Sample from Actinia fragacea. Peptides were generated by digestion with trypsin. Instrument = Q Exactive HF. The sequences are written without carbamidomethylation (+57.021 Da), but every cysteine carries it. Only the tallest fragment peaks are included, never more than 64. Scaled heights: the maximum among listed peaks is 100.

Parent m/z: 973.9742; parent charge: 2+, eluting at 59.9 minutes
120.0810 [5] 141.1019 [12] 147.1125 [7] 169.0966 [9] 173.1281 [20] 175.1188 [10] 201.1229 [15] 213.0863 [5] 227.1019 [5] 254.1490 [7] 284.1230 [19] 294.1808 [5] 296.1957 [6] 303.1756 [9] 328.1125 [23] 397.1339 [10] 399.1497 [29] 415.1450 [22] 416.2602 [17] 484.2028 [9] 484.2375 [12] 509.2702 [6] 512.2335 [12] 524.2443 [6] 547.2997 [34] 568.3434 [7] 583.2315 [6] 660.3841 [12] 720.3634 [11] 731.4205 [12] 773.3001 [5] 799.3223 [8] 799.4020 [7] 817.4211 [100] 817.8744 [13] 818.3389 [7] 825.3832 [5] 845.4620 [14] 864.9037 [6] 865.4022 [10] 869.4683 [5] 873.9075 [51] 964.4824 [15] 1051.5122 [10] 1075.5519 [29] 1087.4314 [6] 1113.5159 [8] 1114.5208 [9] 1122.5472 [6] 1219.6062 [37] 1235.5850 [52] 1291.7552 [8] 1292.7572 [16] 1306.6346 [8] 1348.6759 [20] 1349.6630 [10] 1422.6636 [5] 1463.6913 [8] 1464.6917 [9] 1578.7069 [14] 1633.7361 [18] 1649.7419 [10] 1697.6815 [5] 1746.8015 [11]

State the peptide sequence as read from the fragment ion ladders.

The precursor, m/z 973.9742 with charge state 2+, has neutral mass 1945.934 Da.

y-ion series, C-terminus onward, starting at 19.018 (water plus a proton):
y1 175.1188: +156.1010 = R
y2 303.1756: +128.0568 = Q
y3 416.2602: +113.0846 = L/I
y4 547.2997: +131.0395 = M
y5 660.3841: +113.0844 = L/I
y6 731.4205: +71.0364 = A
y7 845.4620: +114.0415 = N
y9 1075.5519: +230.0899 = a gap, perhaps E + T, or M + V
y10 1235.5850: +160.0331 = C(+57.02)
y11 1348.6759: +113.0909 = L/I
y12 1463.6913: +115.0154 = D
y13 1578.7069: +115.0156 = D
y14 1649.7419: +71.0350 = A
y15 1746.8015: +97.0596 = P
From the last y ion to the intact peptide (MH+): 200.14 = a gap (residues unknown)

Stepping through the b ions from the N-terminus, beginning from a proton (1.007):
b2 201.1229: +200.1156 = a gap, perhaps L/I + S, or T + V
b? 484.2375: +283.1146 = a gap, perhaps P + W

Reading, N- to C-terminus: {200.1156}PADDLC{230.0899}NALMLQR (unresolved stretches are given as masses). Each L may be isoleucine.

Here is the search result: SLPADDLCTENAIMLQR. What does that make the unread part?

200.1156 Da is SL, whose residues add up to 200.116.
230.0899 Da is TE, whose residues add up to 230.090.
Total: 1945.924 Da calculated, 1945.934 Da from the precursor.

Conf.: 0.99
Annotated peaks: 141.1019 PA-28 internal, 169.0966 PA internal, 173.1281 a_2, 175.1188 y_1, 201.1229 b_2, 284.1230 PAD internal, 303.1756 y_2, 399.1497 PADD internal, 416.2602 y_3, 484.2375 b_5, 512.2335 PADDL internal, 547.2997 y_4, 660.3841 y_5, 731.4205 y_6, 825.3832 y_14^2, 845.4620 y_7, 864.9037 y_15-18^2, 865.4022 y_15-17^2, 873.9075 y_15^2, 1075.5519 y_9, 1235.5850 y_10, 1348.6759 y_11, 1463.6913 y_12, 1464.6917 y_12 13C, 1578.7069 y_13, 1649.7419 y_14, 1746.8015 y_15